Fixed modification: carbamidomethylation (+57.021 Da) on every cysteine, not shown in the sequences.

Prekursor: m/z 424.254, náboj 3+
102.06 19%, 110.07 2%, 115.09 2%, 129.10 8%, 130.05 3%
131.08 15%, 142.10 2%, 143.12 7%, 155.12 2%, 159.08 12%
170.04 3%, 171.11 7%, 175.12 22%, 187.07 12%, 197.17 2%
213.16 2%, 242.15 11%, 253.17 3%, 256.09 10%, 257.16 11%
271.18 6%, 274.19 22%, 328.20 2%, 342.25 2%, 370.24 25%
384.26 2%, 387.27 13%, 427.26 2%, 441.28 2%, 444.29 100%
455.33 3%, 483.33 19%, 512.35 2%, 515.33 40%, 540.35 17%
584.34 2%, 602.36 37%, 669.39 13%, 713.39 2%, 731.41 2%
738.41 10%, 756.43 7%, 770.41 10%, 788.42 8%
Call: KAAVLGESAGLVR
Match probability: 0.99
Modifications: none
Formula: C55H99N17O17
Intensity explained: 92%
Observed mass: 1269.740 Da
Residues whose order the peaks leave open: K1-A3
Ion assignments: 175.12: y1, 274.19: y2, 387.27: y3, 444.29: y4, 515.33: y5, 602.36: y6, 731.41: y7, 788.42: y8, 271.18: b3, 370.24: b4, 483.33: b5, 540.35: b6, 669.39: b7, 756.43: b8, 257.16: y2-NH3, 427.26: y4-NH3, 584.34: y6-H2O, 713.39: y7-H2O, 770.41: y8-H2O, 253.17: b3-H2O, 738.41: b8-H2O, 342.25: a4, 455.33: a5, 512.35: a6, 131.08: int(SA-CO), 143.12: int(AV-CO), 159.08: int(SA), 171.11: int(AV), 187.07: int(GE), 213.16: int(VL), 242.15: int(AAV), 102.06: E immonium

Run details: Cleaved with trypsin. Recorded on Q Exactive Plus.